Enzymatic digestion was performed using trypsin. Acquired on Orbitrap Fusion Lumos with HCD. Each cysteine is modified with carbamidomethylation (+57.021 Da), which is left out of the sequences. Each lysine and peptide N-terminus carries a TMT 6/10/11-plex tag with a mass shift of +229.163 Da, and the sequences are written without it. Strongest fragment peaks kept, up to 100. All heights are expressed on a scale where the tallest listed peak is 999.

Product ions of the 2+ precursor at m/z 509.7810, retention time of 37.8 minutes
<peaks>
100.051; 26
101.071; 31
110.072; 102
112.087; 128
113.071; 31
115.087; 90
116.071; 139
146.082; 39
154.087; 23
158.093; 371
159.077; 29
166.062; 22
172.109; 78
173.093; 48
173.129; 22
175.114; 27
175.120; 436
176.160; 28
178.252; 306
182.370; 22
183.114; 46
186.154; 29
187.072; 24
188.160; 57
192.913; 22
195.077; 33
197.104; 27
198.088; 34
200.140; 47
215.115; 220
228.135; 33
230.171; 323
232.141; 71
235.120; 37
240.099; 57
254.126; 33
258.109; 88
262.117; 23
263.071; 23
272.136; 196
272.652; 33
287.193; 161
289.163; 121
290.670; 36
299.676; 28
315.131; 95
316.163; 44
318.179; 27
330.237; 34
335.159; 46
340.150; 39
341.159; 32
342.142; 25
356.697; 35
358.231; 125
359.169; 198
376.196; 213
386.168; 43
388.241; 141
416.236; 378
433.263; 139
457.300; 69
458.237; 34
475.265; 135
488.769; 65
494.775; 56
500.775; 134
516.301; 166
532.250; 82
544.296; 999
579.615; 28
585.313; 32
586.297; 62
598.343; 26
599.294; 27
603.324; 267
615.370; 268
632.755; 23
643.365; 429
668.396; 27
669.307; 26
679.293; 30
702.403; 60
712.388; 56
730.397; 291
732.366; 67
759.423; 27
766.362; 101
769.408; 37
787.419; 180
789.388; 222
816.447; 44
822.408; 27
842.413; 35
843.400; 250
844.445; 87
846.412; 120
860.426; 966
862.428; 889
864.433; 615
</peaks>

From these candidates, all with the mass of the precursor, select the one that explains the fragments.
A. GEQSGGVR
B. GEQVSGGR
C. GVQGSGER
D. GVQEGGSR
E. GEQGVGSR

B, which is GEQVSGGR. Matched ions (b and y): 8 for A, 14 for B, 4 for C, 6 for D and 8 for E.

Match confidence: near certain, 99%
Fragment assignments: 175.120 is y1; 232.141 is y2; 289.163 is y3; 376.196 is y4; 475.265 is y5; 603.324 is y6; 732.366 is y7; 287.193 is b1; 416.236 is b2; 544.296 is b3; 643.365 is b4; 730.397 is b5; 787.419 is b6; 844.445 is b7; 158.093 is y1-NH3; 215.115 is y2-NH3; 272.136 is y3-NH3; 359.169 is y4-NH3; 458.237 is y5-NH3; 585.313 is y6-H2O; 586.297 is y6-NH3; 712.388 is b5-H2O; 769.408 is b6-H2O; 388.241 is a2; 516.301 is a3; 615.370 is a4; 702.403 is a5; 759.423 is a6; 816.447 is a7; 500.775 is precursor-H2O(2+); 200.140 is int. QV-CO; 228.135 is int. QV; 240.099 is int. EQ-H2O; 258.109 is int. EQ; 101.071 is Q immonium; 112.087 is R-NH3 immonium; 230.171 is tag ion